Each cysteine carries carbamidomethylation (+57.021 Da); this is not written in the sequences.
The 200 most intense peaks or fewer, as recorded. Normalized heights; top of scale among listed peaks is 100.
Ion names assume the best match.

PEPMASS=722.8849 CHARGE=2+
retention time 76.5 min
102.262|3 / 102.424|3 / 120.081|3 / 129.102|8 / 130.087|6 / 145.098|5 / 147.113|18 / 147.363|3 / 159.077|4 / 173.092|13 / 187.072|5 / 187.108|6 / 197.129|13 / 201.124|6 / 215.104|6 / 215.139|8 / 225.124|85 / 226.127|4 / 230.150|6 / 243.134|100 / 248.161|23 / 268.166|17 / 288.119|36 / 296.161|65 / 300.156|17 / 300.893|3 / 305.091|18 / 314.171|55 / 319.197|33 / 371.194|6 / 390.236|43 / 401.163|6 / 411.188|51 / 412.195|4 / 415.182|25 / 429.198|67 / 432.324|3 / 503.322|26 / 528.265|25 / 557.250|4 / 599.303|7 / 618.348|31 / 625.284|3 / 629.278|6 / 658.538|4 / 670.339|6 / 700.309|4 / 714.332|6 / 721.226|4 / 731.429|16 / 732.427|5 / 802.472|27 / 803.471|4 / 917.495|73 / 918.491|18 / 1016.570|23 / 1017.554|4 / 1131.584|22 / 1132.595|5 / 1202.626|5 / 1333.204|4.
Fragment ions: 147.11 -> y1 +K, 248.16 -> y2 +T, 319.20 -> y3 +A, 390.24 -> y4 +A, 503.32 -> y5 +I, 618.35 -> y6 +D, 731.43 -> y7 +L, 802.47 -> y8 +A, 917.50 -> y9 +D, 1016.57 -> y10 +V, 1131.58 -> y11 +D, 1202.63 -> y12 +A, 243.13 -> b2 +[+27.9949]-LT, 314.17 -> b3 +A, 429.20 -> b4 +D, 528.27 -> b5 +V, 714.33 -> b7 +DA, 129.10 -> y1-H2O, 130.09 -> y1-NH3, 230.15 -> y2-H2O, 225.12 -> b2-H2O, 296.16 -> b3-H2O, 411.19 -> b4-H2O, 625.28 -> b6-H2O, 215.14 -> a2, 145.10 -> int. TA-CO, 159.08 -> int. AD-CO, 173.09 -> int. TA, 187.07 -> int. AD, 187.11 -> int. DV-CO, 215.10 -> int. DV, 288.12 -> int. TAD, 300.16 -> int. DAL, 371.19 -> int. DIAA, 415.18 -> int. DALD, 226.13 -> b2-H2O M+1, 412.20 -> b4-H2O M+1, 732.43 -> y7 M+1, 803.47 -> y8 M+1, 918.49 -> y9 M+1, 1132.60 -> y11 M+1
Peptide call: [+27.9949]-LTADVDALDIAATK
Conf.: fairly confident, 90%
PTMs: formylation on the N-terminus
Monoisotopic mass: 1443.7457 Da
Intensity explained: 89%
Backbone bonds with an ion: 12 of 13
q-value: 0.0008
Protein match: Large ribosomal subunit protein uL23 N-terminal domain-containing protein (SMACR_07091, A0A8S8ZJ41)
Observed mass: 1443.755 Da

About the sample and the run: The sample was sourced from Sordaria macrospora. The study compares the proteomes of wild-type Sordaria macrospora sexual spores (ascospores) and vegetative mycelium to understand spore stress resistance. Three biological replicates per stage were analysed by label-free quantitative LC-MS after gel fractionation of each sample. Conditions of this sample: genotype: wild type; medium: SWG medium. enzyme=trypsin. The instrument was Q Exactive HF, and the fragmentation method was HCD.